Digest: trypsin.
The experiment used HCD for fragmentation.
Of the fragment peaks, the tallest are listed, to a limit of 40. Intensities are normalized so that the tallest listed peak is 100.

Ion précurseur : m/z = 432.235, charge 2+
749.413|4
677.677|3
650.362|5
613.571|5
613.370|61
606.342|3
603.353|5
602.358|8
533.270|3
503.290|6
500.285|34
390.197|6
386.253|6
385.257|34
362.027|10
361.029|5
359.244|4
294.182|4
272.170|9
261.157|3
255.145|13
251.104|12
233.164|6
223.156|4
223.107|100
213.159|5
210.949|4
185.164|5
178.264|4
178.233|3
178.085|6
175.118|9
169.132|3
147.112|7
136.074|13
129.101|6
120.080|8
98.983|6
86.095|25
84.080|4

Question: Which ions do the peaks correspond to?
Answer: 175.118 [y(1)], 272.170 [y(2)], 385.257 [y(3)], 500.285 [y(4)], 613.370 [y(5)], 251.104 [b(2)], 255.145 [y(2)-NH3], 223.107 [a(2)], 86.095 [imm(L/I)], 136.074 [imm(Y)]

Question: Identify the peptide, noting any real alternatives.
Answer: SYLDLPR
Probability correct: 99%